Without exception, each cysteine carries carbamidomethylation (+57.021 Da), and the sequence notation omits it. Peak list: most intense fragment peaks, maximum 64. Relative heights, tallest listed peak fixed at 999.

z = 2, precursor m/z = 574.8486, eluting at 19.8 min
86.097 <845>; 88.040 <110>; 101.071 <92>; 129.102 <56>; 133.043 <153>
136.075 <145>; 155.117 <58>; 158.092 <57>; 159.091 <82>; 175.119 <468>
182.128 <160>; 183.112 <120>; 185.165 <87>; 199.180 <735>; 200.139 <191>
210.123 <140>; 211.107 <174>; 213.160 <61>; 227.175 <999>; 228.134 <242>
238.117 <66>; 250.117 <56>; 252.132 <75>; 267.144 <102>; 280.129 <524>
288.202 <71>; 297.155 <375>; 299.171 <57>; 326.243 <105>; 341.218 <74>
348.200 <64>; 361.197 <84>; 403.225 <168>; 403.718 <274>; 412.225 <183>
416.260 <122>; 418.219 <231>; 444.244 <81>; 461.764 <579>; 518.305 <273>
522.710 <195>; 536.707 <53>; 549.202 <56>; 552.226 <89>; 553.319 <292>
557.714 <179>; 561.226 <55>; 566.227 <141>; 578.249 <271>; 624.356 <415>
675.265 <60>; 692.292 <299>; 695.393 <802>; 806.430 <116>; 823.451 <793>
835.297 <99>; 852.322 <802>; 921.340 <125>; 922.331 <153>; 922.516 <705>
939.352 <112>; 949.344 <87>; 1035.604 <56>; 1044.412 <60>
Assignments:
| m/z | ion |
|---|---|
| 175.119 | y1 |
| 288.202 | y2 |
| 416.260 | y3 |
| 553.319 | y4 |
| 624.356 | y5 |
| 695.393 | y6 |
| 348.200 | y6^2 |
| 823.451 | y7 |
| 412.225 | y7^2 |
| 922.516 | y8 |
| 461.764 | y8^2 |
| 1035.604 | y9 |
| 518.305 | y9^2 |
| 227.175 | b2 |
| 326.243 | b3 |
| 158.092 | y1-17 |
| 806.430 | y7-17 |
| 403.718 | y7-17^2 |
| 199.180 | a2 |
| 185.165 | internal-LV-28 |
| 200.139 | internal-VQ-28 |
| 213.160 | internal-LV |
| 228.134 | internal-VQ |
| 299.171 | internal-VQA |
| 341.218 | internal-LVQ |
| 86.097 | imm(L/I) |
| 101.071 | imm(Q) |
ID: ILVQAAHQLR [0.99]
Molecular formula: C51H89N17O13 | Monoisotopic mass: 1147.6826 Da | Error: +0.1 ppm | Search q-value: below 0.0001 | Protein match: Protein transport protein Sec31A (NEZAVI_LOCUS9602, A0A9P0HEH4) | Precursor neutral mass: 1147.683 Da | Order not shown by the fragments: none

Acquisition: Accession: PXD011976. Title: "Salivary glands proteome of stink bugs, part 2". Origin (species): Nezara viridula. Peptides were generated by digestion with trypsin. Recorded on Q Exactive Plus.